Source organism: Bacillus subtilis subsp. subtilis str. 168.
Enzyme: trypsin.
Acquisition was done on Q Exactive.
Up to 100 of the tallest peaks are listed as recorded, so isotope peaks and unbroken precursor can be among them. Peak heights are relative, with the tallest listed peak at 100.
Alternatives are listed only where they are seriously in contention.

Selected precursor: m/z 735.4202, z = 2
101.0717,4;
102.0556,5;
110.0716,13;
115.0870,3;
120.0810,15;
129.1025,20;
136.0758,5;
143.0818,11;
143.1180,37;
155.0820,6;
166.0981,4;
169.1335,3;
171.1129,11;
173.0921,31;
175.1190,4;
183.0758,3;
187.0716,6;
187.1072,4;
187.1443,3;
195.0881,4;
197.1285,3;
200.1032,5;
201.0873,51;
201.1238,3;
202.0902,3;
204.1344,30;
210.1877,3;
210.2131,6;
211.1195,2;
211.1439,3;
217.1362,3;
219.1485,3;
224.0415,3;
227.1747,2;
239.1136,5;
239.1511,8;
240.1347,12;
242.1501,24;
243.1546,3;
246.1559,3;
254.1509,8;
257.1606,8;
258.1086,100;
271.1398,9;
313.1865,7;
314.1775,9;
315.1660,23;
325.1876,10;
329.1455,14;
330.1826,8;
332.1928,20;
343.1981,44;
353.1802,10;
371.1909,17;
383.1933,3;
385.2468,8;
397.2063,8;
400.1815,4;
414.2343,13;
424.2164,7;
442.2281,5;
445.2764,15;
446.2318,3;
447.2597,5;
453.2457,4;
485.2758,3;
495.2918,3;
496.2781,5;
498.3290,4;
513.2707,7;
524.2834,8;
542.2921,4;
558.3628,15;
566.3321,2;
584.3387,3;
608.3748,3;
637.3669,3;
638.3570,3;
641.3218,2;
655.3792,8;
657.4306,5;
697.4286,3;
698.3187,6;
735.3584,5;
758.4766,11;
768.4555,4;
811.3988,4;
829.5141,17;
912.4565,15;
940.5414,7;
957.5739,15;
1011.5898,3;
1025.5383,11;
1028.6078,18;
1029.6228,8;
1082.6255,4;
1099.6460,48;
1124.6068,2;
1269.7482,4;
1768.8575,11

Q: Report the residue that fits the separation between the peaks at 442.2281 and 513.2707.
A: A gap of 71.0426 fits alanine (A), residue mass 71.0371.

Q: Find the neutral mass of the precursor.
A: Neutral mass: 1468.826 Da; formula: (m/z − 1.00728) × 2.

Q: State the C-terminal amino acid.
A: G, glycine.

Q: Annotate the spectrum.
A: 204.1344 y_2 +KG, 332.1928 y_3 +Q, 445.2764 y_4 +I, 558.3628 y_5 +L, 657.4306 y_6 +V, 758.4766 y_7 +T, 829.5141 y_8 +A, 957.5739 y_9 +Q, 1028.6078 y_10 +A, 1099.6460 y_11 +A, 1269.7482 y_13 +GI, 201.0873 b_2 +AE, 258.1086 b_3 +G, 371.1909 b_4 +I, 442.2281 b_5 +A, 513.2707 b_6 +A, 641.3218 b_7 +Q, 187.1072 y_2-NH3, 315.1660 y_3-NH3, 940.5414 y_9-NH3, 1011.5898 y_10-NH3, 1082.6255 y_11-NH3, 183.0758 b_2-H2O, 353.1802 b_4-H2O, 424.2164 b_5-H2O, 173.0921 a_2, 343.1981 a_4, 414.2343 a_5, 115.0870 int. AA-CO, 143.0818 int. AA, 143.1180 int. GI-CO, 171.1129 int. GI, 187.0716 int. EG, 200.1032 int. AQ, 201.1238 int. TV, 227.1747 int. LI, 242.1501 int. IQ, 257.1606 int. QK, 271.1398 int. AAQ, 313.1865 int. GIAA, 385.2468 int. ATVL, 101.0717 immonium Q, 102.0556 immonium E, 202.0902 b_2 isotope, 243.1546 int. IQ isotope

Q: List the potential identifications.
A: AEGIAAQATVLIQKG (confident)